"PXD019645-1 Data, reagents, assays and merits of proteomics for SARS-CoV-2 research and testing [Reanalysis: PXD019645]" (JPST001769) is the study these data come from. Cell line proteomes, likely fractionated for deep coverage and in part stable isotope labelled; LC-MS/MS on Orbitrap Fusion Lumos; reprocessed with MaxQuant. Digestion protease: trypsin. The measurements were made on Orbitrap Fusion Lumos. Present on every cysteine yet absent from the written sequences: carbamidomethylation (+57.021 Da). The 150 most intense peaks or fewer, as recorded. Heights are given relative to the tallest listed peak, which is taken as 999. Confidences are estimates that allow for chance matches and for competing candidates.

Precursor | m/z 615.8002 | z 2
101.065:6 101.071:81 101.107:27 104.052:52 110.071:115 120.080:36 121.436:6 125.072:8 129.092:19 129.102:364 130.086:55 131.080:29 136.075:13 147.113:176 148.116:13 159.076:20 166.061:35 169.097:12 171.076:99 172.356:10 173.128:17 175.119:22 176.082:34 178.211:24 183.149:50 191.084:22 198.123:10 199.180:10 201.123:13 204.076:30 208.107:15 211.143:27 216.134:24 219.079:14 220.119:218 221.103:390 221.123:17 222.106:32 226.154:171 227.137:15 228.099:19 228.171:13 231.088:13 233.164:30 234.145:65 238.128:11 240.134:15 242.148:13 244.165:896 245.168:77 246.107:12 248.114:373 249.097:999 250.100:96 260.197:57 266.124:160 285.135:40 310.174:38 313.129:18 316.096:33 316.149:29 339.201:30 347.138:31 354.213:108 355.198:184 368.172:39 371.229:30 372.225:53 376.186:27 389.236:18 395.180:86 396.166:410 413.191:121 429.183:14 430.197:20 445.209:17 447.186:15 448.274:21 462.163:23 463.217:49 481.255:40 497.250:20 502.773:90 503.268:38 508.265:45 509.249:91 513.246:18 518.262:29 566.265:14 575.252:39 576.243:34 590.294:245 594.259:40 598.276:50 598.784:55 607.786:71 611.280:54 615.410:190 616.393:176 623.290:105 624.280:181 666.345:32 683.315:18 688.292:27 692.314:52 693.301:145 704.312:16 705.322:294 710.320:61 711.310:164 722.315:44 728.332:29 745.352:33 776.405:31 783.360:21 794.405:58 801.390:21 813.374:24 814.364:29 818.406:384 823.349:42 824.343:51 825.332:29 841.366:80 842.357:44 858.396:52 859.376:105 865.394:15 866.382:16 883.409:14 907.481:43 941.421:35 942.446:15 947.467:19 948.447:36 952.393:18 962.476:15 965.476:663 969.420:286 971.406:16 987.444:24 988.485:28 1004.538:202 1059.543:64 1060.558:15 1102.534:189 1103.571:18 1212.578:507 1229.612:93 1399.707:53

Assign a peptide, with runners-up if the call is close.
  QHFLDSMQPK [99%]

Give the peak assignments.
- a1, 101.071
- K immonium, 101.107
- M immonium, 104.052
- H immonium, 110.071
- F immonium, 120.080
- y1-H2O, 129.102
- y1-NH3, 130.086
- y1, 147.113
- y1 isotope, 148.116
- internal-SM-CO, 191.084
- internal-SM, 219.079
- y2-H2O, 226.154
- y2-NH3, 227.137
- a2, 238.128
- y2, 244.165
- y2 isotope, 245.168
- b2-H2O, 248.114
- b2-NH3, 249.097
- b2-NH3 isotope, 250.100
- b2, 266.124
- internal-HF, 285.135
- internal-LDS, 316.149
- internal-SMQ, 347.138
- y3-H2O, 354.213
- y3-NH3, 355.198
- y3, 372.225
- internal-FLD, 376.186
- b3-H2O, 395.180
- b3-NH3, 396.166
- b3, 413.191
- internal-DSMQ, 462.163
- internal-FLDS, 463.217
- b4-H2O, 508.265
- b4-NH3, 509.249
- internal-HFLD, 513.246
- y5, 590.294
- b5-H2O, 623.290
- b5-NH3, 624.280
- y6-NH3, 688.292
- y6, 705.322
- b6-H2O, 710.320
- b6-NH3, 711.310
- b6, 728.332
- y7, 818.406
- b7-H2O, 841.366
- b7, 859.376
- y8-H2O, 947.467
- y8-NH3, 948.447
- y8, 965.476
- b8-H2O, 969.420
- y9, 1102.534

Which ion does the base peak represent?
m/z: 249.097 | Ion: b2-NH3 | Description: the first 2 residues (QH), charge 1+ after loss of ammonia